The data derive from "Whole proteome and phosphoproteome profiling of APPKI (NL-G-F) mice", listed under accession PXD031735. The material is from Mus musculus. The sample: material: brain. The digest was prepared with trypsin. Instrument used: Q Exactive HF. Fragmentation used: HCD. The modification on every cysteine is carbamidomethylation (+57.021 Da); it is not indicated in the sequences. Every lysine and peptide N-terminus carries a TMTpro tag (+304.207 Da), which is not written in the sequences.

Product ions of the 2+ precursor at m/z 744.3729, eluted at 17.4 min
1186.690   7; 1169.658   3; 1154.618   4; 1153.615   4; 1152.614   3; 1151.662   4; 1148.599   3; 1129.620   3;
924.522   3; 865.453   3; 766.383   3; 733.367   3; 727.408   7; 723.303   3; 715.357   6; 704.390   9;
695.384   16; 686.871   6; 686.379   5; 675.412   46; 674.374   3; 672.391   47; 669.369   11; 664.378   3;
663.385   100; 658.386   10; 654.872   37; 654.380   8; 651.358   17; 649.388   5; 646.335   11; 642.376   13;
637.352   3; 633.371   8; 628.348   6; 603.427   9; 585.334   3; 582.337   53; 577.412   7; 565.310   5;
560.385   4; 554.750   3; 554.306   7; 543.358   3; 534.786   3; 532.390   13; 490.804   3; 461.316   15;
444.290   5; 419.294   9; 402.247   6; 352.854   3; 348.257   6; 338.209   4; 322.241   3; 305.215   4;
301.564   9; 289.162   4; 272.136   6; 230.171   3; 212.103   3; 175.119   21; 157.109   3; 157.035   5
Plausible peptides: {"RVDS[Phospho]PM[Oxidation]LNR": "secure, 99%"}
PTMs: phosphorylation on S4 and oxidation on M6
Share of listed intensity explained: 34%
Bond coverage: 7 of 8
Protein's organism: Mus musculus
Precursor neutral mass: 1486.731 Da
Order not fixed by the main ion series: P5-M6
Marked peaks: {"y(1)": 175.119, "y(2)": 289.162, "y(3)": 402.247, "y(5)": 646.335, "b(1)": 461.316, "b(2)": 560.385, "b(3)": 675.412, "y(1)-H2O": 157.109, "y(2)-NH3": 272.136, "y(5)-CH4SO": 582.337, "y(6)-H3PO4": 715.357, "b(2)-NH3": 543.358, "b(3)-NH3": 658.386, "a(2)": 532.390, "p-H3PO4 2+": 695.384, "intact tag": 305.215}